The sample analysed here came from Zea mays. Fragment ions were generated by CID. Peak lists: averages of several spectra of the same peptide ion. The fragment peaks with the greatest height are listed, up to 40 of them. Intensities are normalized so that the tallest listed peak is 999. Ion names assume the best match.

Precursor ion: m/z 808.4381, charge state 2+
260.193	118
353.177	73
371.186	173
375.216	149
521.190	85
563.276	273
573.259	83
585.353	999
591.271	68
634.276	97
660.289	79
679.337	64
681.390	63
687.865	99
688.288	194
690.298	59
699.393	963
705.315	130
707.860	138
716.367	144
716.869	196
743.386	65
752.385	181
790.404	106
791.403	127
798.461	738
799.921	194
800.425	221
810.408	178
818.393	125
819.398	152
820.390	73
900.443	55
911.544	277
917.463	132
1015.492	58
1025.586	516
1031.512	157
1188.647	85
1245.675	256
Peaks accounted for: 260.19 y2; 353.18 b4-H2O; 371.19 b4; 375.22 y3; 563.28 a6; 573.26 b6-H2O; 585.35 y5; 591.27 b6; 679.34 y12-NH3²⁺; 681.39 y6-H2O; 687.87 y12²⁺; 688.29 b7-NH3; 699.39 y6; 705.32 b7; 707.86 y13-NH3²⁺; 716.37 y13²⁺; 716.87 y13²⁺+i; 790.40 a8; 798.46 y7; 799.92 precursor-NH3²⁺; 800.43 precursor-NH3²⁺+i; 818.39 b8; 900.44 b9-NH3; 911.54 y8; 917.46 b9; 1025.59 y9; 1031.51 b10; 1188.65 y10; 1245.68 y11
Candidates:
1) LAGEGYNLVNPIDLK - near certain, 99%
PTMs: none | Monoisotopic mass: 1614.8617 Da | Explained intensity: 85% | Bond coverage: 11 of 14 | Order taken from the database: L1-A2, P11-I12, L14-K15